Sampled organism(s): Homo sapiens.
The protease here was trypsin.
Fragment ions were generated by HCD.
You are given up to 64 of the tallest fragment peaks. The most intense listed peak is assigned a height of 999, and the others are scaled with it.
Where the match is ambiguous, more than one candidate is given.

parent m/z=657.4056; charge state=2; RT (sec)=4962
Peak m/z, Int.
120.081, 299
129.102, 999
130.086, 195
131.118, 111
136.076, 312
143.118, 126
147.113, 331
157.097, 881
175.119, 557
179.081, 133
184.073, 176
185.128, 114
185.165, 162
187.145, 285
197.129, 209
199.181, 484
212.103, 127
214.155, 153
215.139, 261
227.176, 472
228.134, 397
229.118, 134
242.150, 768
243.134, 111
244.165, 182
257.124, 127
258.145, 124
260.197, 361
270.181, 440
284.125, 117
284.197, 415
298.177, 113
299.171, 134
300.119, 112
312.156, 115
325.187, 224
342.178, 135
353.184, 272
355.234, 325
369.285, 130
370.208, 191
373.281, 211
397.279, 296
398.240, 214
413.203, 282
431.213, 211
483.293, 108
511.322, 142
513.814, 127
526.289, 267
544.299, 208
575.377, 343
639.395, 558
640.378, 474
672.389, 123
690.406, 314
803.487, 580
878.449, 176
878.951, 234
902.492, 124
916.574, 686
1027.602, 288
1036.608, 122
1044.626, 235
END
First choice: [Carbamyl]-LLQIIDTTLLK, high
Modifications: carbamylation on the N-terminus | Chemical formula: C60H108N14O18 | Precursor mass error: +0.0 ppm | Intensity explained: 40% | Bond coverage: 9 of 10 | Taxon: Homo sapiens | Neutral mass: 1312.797 Da | Residues whose order the peaks leave open: none
Peak annotations: a1 (129.102) | y1-NH3 (130.086) | y1 (147.113) | b1 (157.097) | y2 (260.197) | b2 (270.181) | int LQI (355.234) | y3 (373.281) | b3 (398.240) | int IDTT (431.213) | b4 (511.322) | y9-H2O++ (513.814) | y5 (575.377) | y6-H2O (672.389) | y6 (690.406) | y7 (803.487) | y8 (916.574) | y9-NH3 (1027.602) | b9-H2O (1036.608) | y9 (1044.626)